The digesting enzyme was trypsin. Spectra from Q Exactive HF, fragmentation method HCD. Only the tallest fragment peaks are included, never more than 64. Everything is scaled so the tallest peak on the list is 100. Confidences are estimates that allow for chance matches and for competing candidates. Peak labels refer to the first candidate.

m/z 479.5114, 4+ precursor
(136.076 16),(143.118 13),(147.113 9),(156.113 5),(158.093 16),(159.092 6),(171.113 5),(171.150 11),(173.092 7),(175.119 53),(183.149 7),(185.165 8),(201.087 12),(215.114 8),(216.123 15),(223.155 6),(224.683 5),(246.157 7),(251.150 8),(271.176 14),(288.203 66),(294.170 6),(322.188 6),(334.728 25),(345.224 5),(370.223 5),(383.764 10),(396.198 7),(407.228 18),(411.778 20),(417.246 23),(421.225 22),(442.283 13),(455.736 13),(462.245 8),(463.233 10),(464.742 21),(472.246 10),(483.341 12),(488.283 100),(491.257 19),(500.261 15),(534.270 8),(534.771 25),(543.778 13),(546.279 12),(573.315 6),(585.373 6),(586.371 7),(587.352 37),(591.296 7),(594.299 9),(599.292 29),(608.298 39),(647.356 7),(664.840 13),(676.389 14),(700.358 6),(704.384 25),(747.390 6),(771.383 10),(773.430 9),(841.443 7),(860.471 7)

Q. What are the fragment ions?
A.
y1	175.119
y2	288.203
y3	417.246
y4	488.283
y5	587.352
b2	294.170
b5	591.296
b6	704.384
b7	841.443
b7++	421.225
b8++	464.742
b9++	500.261
b10++	543.778
b11++	608.298
b12++	664.840
y1-NH3	158.093
y2-NH3	271.176
b8-H2O++	455.736
b9-H2O++	491.257
b10-H2O++	534.771
b11-H2O++	599.292
a6	676.389
int. VA-CO	143.118
int. VA	171.113
int. AE-CO	173.092
int. AE	201.087
int. LH-CO	223.155
int. LH	251.150
int. ALH	322.188

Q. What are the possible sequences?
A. HREPALHSASELVAELR (99%)

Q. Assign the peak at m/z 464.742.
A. Peak at m/z 464.742, assigned b8++: the first 8 residues (HREPALHS), charge 2+.